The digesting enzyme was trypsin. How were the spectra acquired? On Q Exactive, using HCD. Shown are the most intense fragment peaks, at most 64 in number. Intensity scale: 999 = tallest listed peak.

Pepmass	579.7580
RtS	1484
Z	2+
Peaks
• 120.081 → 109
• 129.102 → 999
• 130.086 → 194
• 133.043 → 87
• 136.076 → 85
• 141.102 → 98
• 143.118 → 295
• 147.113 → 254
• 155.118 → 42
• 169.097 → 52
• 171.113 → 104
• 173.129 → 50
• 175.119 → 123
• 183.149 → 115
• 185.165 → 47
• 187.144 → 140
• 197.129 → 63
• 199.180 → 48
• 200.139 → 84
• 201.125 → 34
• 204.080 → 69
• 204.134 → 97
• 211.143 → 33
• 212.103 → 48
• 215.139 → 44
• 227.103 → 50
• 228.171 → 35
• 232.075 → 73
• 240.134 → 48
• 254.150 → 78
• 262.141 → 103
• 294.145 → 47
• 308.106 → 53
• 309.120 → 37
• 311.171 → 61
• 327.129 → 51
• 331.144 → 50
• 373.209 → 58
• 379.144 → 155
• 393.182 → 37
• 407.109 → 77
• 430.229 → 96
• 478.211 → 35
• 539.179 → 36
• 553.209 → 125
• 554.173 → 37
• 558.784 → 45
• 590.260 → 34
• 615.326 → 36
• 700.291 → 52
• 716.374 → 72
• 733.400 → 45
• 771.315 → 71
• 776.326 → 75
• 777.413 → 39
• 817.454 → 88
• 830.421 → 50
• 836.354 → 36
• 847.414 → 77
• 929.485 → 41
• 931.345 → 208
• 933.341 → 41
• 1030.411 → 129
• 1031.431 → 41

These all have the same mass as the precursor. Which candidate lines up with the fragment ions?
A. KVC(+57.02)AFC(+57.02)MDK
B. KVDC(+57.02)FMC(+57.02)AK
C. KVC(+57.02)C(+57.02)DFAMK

A
Matched ions (b and y): 9 for A, 4 for B and 5 for C.

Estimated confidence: 99%
Interpreted peaks: 129.102 y_1-H2O+ | 147.113 y_1+ | 931.345 y_7+ | 130.086 y_1-NH3+ | 379.144 C(+57.02)AF internal | 1030.411 y_8+ | 553.209 y_4+ | 120.081 imm(F) | 262.141 y_2+ | 133.043 imm(C(cam)) | 407.109 C(+57.02)MD internal | 771.315 y_6+ | 700.291 y_5+ | 331.144 VC(+57.02)A internal | 554.173 FC(+57.02)MD internal | 393.182 y_3+ | 228.171 b_2+ | 478.211 VC(+57.02)AF internal | 211.143 b_2-NH3+